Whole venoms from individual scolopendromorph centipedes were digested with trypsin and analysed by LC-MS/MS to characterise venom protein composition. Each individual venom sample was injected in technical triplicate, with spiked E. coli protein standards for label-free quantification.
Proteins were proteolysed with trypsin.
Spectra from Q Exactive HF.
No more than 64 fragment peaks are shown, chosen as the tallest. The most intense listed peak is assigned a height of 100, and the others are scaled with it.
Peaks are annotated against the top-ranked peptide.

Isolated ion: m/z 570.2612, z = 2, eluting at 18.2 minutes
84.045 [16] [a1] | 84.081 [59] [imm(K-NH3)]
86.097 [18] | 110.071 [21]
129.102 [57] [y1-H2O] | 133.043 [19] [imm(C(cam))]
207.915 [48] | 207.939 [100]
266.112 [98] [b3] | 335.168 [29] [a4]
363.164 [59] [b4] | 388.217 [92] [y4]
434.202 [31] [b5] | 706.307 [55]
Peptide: [-17.0265]-QGPPASAC[+57.0215]PSGK
Estimated confidence: high
Modifications: cyclisation to pyroglutamate on the N-terminus and carbamidomethylation on C8 | Theoretical neutral mass: 1138.5077 Da | Share of listed intensity explained: 66% | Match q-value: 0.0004 | From protein: Cysteine-rich venom protein (A0A646QDZ6) | Neutral mass: 1138.508 Da